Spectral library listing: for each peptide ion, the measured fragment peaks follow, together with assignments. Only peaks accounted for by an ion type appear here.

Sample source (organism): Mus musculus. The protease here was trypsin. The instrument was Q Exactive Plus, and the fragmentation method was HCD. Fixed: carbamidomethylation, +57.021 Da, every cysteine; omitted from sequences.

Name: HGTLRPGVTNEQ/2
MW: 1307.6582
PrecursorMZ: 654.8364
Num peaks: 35
101.071 4 immonium Q
102.055 4 immonium E
110.071 100 immonium H
130.050 13 y1-NH3
147.076 23 y1
167.093 5 a2
195.087 47 b2
216.098 4 TN internal
258.108 16 y2-H2O
276.118 4 y2
296.135 7 b3
345.140 4 TNE internal
460.259 4 b9^2
508.274 6 b10-H2O^2
508.769 4 b10-NH3^2
517.281 16 b10^2
548.294 4 b5-NH3
565.319 20 b5
572.796 7 b11-H2O^2
581.801 28 b11^2
598.285 4 PGVTNE internal
645.830 30 p-H2O^2
646.326 31 p-NH3^2
744.350 14 y7
790.467 7 a8
818.463 11 b8
900.454 5 y8
1013.530 9 y9
1033.552 11 b10
1096.573 6 y10-H2O
1097.550 4 y10-NH3
1114.583 19 y10
1153.595 7 y11-H2O
1162.598 10 b11
1171.605 45 y11
Assignment confidence: almost certain, 99%

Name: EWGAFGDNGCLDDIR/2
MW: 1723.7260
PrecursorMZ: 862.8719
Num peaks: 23
120.081 46 immonium F
159.091 14 immonium W
175.119 40 y1
288.135 26 a2
288.202 100 y2
298.117 45 b2-H2O
355.139 70 b3-H2O
373.149 17 b3
403.230 22 y3
426.175 28 b4-H2O
444.186 8 b4
518.258 12 y4
631.345 13 y5
791.367 13 y6
848.390 29 y7
945.406 6 y8-NH3
962.434 47 y8
1077.464 21 y9
1117.471 14 y10-NH3
1134.481 86 y10
1281.551 60 y11
1352.594 13 y12
1409.611 40 y13
Assignment confidence: highly likely, 90%
Other possibilities: EWGAFGDNGCLDDLR [less likely, 10%]